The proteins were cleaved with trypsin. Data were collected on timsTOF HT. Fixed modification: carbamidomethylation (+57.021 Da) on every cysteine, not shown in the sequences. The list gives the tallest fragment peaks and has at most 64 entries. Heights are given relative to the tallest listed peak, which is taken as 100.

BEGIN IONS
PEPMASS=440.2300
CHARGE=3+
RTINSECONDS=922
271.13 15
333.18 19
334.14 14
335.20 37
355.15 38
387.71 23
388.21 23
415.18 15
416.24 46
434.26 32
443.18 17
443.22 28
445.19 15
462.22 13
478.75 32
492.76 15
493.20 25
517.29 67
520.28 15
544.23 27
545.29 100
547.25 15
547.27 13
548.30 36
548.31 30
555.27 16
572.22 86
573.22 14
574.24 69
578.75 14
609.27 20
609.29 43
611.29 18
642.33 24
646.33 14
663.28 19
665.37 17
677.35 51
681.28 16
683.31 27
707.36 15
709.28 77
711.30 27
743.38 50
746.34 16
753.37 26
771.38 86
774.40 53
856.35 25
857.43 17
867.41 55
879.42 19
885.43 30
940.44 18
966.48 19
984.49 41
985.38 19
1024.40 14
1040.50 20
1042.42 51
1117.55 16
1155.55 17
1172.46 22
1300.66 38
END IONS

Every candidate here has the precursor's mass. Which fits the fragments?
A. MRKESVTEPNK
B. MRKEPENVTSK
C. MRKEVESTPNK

Selected: B, MRKEPENVTSK.

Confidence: 99%
Interpreted peaks: b4 (545.29), b6 (771.38), a4 (517.29), b7-H2O (867.41), y7 (774.40), y6 (677.35), a6 (743.38), b3 (416.24), b8 (984.49), y3 (335.20), y5 (548.30), y4 (434.26), b7 (885.43), b7(2+) (443.22), b6-H2O (753.37), b5 (642.33), y7(2+) (387.71), b8-H2O (966.48), a7 (857.43), b10-NH3 (1155.55), b8(2+) (492.76)